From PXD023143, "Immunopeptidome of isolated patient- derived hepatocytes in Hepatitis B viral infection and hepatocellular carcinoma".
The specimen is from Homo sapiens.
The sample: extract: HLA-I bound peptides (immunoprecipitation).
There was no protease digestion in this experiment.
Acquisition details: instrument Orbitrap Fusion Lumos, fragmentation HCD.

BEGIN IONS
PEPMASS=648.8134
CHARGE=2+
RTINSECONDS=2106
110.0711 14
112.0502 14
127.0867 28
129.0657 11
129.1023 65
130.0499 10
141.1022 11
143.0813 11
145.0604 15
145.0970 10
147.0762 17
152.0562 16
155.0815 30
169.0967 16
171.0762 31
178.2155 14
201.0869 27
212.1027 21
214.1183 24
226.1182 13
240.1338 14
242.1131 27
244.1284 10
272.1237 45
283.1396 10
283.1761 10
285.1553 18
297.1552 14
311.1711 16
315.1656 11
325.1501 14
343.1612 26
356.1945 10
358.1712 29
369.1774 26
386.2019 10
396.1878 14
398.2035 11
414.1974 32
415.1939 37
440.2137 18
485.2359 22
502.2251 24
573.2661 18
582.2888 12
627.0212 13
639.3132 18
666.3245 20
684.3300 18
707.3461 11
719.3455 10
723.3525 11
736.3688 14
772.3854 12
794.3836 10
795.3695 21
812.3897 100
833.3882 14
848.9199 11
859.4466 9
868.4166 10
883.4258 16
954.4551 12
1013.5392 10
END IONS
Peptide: AEAAAAPAAASGPNQ - 99%
Formula: C53H85N17O21
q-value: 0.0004
Precursor neutral mass: 1295.612 Da
Order not shown by the fragments: A1-E2, P13-N14
Interpreted peaks:
mz,ion
127.0867,internal GP-CO
129.0657,y1-H2O
130.0499,y1-NH3
141.1022,internal AP-CO
143.0813,internal AA
145.0604,internal SG
147.0762,y1
155.0815,internal GP
169.0967,internal AP
201.0869,b2
212.1027,internal PN
214.1183,internal AAA
240.1338,internal AAP
242.1131,internal SGP
244.1284,a3
272.1237,b3
285.1553,internal AAAA
311.1711,internal AAAP
315.1656,a4
325.1501,b4-H2O
343.1612,b4
358.1712,y3
386.2019,a5
396.1878,b5-H2O
398.2035,internal PAAAS
414.1974,b5
415.1939,y4
485.2359,b6
502.2251,y5
573.2661,y6
582.2888,b7
794.3836,y9-H2O
795.3695,y9-NH3
812.3897,y9
883.4258,y10
954.4551,y11